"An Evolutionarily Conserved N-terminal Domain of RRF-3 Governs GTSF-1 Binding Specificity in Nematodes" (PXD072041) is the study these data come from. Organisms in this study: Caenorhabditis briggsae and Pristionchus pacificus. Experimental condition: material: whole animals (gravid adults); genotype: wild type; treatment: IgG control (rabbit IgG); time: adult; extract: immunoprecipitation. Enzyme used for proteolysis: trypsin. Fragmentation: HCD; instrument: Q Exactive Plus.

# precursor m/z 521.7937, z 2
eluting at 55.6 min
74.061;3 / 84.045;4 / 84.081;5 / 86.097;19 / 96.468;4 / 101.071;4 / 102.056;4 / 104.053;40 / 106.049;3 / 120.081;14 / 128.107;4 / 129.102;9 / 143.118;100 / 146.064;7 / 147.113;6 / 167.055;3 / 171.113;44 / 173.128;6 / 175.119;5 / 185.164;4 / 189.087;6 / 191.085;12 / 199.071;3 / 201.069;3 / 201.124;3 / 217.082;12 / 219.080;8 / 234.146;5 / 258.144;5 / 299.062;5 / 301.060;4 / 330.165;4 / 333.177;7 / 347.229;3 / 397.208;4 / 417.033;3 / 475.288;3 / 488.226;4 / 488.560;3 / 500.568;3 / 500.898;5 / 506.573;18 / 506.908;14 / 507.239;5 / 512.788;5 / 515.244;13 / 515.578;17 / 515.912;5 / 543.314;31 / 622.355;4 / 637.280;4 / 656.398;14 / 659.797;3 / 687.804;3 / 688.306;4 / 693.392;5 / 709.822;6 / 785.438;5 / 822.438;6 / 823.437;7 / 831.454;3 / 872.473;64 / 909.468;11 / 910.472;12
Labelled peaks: 147.113 -> y1 +K | 333.177 -> y3 +GE | 543.314 -> y5 +PL | 656.398 -> y6 +L | 785.438 -> y7 +E | 872.473 -> y8 +S | 171.113 -> b2 +AV | 258.144 -> b3 +S | 129.102 -> y1-18 | 143.118 -> a2 | 512.788 -> precursor-18^2 | 189.087 -> SE-28 internal | 199.071 -> SE-18 internal | 217.082 -> SE internal | 330.165 -> SEL internal | 397.208 -> PLGE internal | 84.045 -> imm E-18 | 84.081 -> imm K-17 | 86.097 -> imm L/I | 102.056 -> imm E
Proposed peptide: AVSELPLGEK
Probability correct: 0.99
PTMs: none
Theoretical neutral mass: 1041.5706 Da
Precursor mass error: +2.1 ppm
Intensity explained: 54%
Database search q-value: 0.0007
Neutral mass: 1041.573 Da
Order not fixed by the main ion series: A1-V2, P6-L7, G8-E9